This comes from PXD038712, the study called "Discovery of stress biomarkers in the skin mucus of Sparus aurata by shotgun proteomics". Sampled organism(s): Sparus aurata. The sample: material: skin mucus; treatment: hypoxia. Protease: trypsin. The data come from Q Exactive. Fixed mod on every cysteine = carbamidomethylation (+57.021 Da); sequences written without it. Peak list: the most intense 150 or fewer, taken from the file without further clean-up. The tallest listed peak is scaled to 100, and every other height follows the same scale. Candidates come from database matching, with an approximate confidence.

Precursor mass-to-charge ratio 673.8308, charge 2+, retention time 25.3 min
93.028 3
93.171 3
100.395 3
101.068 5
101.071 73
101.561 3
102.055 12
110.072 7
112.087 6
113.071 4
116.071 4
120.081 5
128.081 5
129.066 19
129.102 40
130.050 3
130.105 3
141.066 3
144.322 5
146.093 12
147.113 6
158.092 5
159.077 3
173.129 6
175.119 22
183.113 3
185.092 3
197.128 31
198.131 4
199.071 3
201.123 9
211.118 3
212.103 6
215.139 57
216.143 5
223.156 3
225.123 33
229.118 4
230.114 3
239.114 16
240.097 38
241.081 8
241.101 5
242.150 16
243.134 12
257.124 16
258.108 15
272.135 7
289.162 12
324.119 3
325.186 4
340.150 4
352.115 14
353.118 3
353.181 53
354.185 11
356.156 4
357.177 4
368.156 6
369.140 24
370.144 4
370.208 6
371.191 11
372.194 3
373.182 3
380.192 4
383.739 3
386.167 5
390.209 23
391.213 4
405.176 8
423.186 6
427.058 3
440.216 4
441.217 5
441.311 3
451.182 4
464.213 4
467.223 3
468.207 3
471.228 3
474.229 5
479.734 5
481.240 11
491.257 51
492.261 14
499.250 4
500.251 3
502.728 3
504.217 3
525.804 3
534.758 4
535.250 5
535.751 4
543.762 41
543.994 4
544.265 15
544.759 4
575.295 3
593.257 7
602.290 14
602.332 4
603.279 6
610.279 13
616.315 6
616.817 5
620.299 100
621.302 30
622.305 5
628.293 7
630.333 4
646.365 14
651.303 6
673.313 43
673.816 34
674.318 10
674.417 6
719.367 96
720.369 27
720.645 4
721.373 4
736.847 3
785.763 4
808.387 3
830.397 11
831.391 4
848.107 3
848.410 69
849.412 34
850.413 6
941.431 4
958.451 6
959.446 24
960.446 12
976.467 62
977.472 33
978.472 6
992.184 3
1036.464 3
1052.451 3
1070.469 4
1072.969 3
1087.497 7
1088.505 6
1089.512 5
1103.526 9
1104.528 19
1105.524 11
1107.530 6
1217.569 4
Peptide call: ELQQEVETTNR - very high, 99%
Formula: C54H91N17O23
Share of listed intensity explained: 68%
Backbone bonds with an ion: 9 of 10
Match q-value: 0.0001
Observed mass: 1345.647 Da
Residues the ladder does not order: E1-L2
Assignments:
- y5, 620.299
- y6, 719.367
- imm(Q), 101.071
- y7, 848.410
- y8, 976.467
- a2, 215.139
- b3-18, 353.181
- y4, 491.257
- y9-18^2+, 543.762
- int(QE-18), 240.097
- y7 13C, 849.412
- b2-18, 225.123
- y8 13C, 977.472
- y5 13C, 621.302
- y6 13C, 720.369
- y8-17, 959.446
- y3, 390.209
- y1, 175.119
- y9, 1104.528
- int(QQ), 257.124
- int(LQ), 242.150
- int(QE), 258.108
- y9-18^2+ 13C, 544.265
- y5-18, 602.290
- y4 13C, 492.261
- b5-18, 610.279
- y2, 289.162
- a1, 102.055
- b2, 243.134
- y8-17 13C, 960.446
- y7-18, 830.397
- y9 13C, 1105.524
- b3, 371.191
- b3-18 13C, 354.185
- b4-18, 481.240
- int(EV-28), 201.123
- y9-17, 1087.497
- b5, 628.293
- y2-17, 272.135
- int(LQQ), 370.208
- y8 13C2, 978.472
- y7 13C2, 850.413
- imm(R-17), 112.087
- y9-17 13C, 1088.505
- int(QQE-18), 368.156
- y8-18, 958.451
- y5 13C2, 622.305
- a2 13C, 216.143
- int(QQE), 386.167
- y9-17 13C2, 1089.512
- int(QE-18) 13C, 241.101
- y4-17, 474.229
- y1-17, 158.092
- y8-18^2+, 479.734
- y3 13C, 391.213
- int(EV), 229.118
- y6 13C2, 721.373
- b4, 499.250
- int(QEV), 357.177
- int(QE-28), 230.114
- b3 13C, 372.194
- b4 13C, 500.251
- y3-17, 373.182